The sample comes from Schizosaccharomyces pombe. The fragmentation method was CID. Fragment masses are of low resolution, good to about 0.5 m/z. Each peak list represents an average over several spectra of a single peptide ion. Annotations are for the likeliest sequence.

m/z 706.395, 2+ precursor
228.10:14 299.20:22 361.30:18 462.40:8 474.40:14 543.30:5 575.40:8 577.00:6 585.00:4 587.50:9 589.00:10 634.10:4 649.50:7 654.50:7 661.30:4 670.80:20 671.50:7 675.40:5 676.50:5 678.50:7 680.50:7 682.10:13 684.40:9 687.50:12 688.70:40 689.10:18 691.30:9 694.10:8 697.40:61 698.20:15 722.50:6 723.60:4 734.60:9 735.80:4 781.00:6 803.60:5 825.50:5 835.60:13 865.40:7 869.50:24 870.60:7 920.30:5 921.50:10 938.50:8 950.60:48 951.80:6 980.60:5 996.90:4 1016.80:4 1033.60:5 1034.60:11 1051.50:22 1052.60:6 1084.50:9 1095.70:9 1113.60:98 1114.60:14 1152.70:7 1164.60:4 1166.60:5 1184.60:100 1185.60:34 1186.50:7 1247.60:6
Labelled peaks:
y3+ +TLK 361.30
y4+ +L 474.40
y5+ +L 587.50
y6+ +F 734.60
y7+ +T 835.60
y8+ +D 950.60
y9+ +Y 1113.60
y10+ +A 1184.60
y11++ +L 649.50
b2+ +NL 228.10
b3+ +A 299.20
b4+ +Y 462.40
b7+ +DTF 825.50
b8+ +L 938.50
b9+ +L 1051.50
b10+ +T 1152.70
y9-H2O+ 1095.70
y10-H2O+ 1166.60
b6-NH3+ 661.30
b8-NH3+ 921.50
b9-H2O+ 1033.60
b9-NH3+ 1034.60
p-H2O++ 697.40
b9+ iso1 1052.60
y9+ iso1 1114.60
y10+ iso1 1185.60
Best candidate: NLAYDTFLLTLK
Assignment confidence: 0.99
PTMs: none
Elemental formula: C67H106N14O19
Share of listed intensity explained: 63%
Bonds covered: 10 of 11
From protein: eIF-2-alpha kinase activator gcn1 (gcn1, Q10105)